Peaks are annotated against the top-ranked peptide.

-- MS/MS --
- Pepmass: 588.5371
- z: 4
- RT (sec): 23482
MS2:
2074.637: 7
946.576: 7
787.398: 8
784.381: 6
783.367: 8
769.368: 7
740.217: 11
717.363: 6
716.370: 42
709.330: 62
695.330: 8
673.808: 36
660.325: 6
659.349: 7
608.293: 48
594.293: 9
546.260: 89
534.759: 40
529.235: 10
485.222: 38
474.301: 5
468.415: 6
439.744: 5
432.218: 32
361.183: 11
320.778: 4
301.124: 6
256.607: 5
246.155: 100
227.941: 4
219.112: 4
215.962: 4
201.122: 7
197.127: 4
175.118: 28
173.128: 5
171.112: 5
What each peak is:
mz,ion
171.112,internal-GL
173.128,internal-SL-CO
175.118,y1
201.122,internal-SL
219.112,internal-AF
246.155,y2
361.183,y3
432.218,y4
485.222,b8++
529.235,y5-NH3
534.759,b9++
546.260,y5
608.293,b10++
659.349,y6
673.808,b11++
709.330,b12++
716.370,y7
717.363,b6
784.381,precursor+++
787.398,y8
Top hit: KIC[+57.0215]SLDDHVFMAFAGLNADAR [firm]
Calculated mass: 2350.1198 Da
Bond coverage: 14 of 20
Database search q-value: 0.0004

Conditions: Derived from Trichoplax sp. H2. Sample conditions: material: whole animals. Digestion of the proteins employed trypsin. Fragmentation by HCD; spectra measured on Q Exactive.